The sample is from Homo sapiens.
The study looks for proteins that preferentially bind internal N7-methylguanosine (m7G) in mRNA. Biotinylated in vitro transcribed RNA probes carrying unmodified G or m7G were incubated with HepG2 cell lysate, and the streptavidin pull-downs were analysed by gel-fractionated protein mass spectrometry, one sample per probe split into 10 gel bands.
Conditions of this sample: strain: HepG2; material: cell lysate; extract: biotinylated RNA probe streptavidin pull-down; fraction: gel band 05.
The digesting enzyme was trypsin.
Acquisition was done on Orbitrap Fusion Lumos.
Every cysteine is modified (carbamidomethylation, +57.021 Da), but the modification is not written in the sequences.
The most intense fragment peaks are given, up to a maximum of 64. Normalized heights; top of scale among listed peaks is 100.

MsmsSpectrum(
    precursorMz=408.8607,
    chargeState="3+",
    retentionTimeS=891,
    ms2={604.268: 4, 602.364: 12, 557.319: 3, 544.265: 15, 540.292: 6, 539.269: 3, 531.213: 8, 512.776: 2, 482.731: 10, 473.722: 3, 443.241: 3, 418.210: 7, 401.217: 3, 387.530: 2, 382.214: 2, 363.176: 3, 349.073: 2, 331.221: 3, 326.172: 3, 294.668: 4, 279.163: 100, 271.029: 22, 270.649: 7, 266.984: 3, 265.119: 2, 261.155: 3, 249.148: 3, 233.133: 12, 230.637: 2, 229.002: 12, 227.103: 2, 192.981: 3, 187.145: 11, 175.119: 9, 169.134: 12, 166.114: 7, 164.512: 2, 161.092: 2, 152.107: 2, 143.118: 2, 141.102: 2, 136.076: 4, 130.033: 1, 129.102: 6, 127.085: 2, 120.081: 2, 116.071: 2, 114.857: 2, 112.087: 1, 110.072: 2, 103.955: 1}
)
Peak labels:
112.087  imm. R-NH3
136.076  imm. Y
166.114  y2++
175.119  y1
227.103  int(PE)
230.637  y3++
233.133  a2
270.649  y4-NH3++
279.163  y4++
326.172  b3-CH4SO
331.221  y2
387.530  p-CH4SO+++
418.210  y6++
443.241  y3-NH3
473.722  y7-H2O++
482.731  y7++
539.269  y8++
540.292  y4-NH3
557.319  y4
604.268  b5-CH4SO
Leading candidate: M(+15.99)IEYDPERR (prob. 0.99)
Mods: oxidation on M1
Molecular formula: C51H81N15O18S
Calculated monoisotopic mass: 1223.5605 Da
Bond coverage: 7 of 8
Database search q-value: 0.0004
From protein: H/ACA ribonucleoprotein complex subunit DKC1 (DKC1, O60832)
Location: 204-212
Organism: Homo sapiens
Residues whose order the peaks leave open: Y4-D5